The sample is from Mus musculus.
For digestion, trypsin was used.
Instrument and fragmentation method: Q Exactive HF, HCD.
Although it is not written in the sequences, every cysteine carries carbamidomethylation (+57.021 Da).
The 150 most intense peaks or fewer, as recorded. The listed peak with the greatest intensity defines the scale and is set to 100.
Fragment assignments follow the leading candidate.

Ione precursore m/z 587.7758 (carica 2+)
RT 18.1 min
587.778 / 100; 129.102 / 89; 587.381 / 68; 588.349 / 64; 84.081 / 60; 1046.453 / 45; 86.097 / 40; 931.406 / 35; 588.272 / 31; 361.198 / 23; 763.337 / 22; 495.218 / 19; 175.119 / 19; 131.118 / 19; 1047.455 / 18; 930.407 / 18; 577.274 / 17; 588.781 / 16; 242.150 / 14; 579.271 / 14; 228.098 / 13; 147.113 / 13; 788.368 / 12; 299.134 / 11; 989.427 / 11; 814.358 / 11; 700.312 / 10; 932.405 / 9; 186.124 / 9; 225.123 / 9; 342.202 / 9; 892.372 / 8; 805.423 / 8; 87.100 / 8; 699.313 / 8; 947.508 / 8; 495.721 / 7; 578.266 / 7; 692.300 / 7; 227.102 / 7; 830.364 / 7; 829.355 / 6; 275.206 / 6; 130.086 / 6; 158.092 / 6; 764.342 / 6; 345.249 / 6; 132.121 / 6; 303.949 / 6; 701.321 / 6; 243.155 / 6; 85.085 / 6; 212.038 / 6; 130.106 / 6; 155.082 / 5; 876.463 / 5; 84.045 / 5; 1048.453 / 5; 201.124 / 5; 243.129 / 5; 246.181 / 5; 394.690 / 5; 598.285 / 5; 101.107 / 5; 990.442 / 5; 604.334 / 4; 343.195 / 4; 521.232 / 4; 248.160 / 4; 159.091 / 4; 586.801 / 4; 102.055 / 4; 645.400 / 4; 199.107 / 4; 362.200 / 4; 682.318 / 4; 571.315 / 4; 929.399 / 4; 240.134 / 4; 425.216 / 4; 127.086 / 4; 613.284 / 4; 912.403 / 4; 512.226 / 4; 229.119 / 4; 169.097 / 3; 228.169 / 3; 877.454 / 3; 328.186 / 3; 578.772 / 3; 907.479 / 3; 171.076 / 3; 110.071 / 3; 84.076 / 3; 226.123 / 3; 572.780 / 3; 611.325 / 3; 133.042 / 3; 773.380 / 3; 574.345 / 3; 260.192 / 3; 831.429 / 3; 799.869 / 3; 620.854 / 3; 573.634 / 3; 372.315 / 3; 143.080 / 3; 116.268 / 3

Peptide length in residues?
The peptide is 10 residues long.

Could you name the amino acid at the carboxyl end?
Arginine [R].

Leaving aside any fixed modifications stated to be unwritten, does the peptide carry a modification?
Modifications to report: none.

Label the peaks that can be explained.
m/z 84.045: immonium E-H2O
m/z 84.081: immonium K-NH3
m/z 85.085: immonium K-NH3 iso1
m/z 101.107: a(1)+
m/z 102.055: immonium E
m/z 158.092: y(1)-NH3+
m/z 159.091: immonium W
m/z 169.097: b(2)-NH3+
m/z 175.119: y(1)+
m/z 186.124: b(2)+
m/z 361.198: y(2)+
m/z 362.200: y(2)+ iso1
m/z 495.218: y(8)++
m/z 495.721: y(8)++ iso1
m/z 577.274: y(4)+
m/z 587.778: precursor++
m/z 598.285: b(6)+
m/z 692.300: y(5)+
m/z 763.337: y(6)+
m/z 764.342: y(6)+ iso1
m/z 814.358: b(8)+
m/z 892.372: y(7)+
m/z 989.427: y(8)+
m/z 1046.453: y(9)+
m/z 1047.455: y(9)+ iso1
m/z 1048.453: y(9)+ iso2

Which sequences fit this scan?
KGPEADSEWR
Confidence: 0.99

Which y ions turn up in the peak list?
y1, y2, y4, y5, y6, y7, y8 and y9.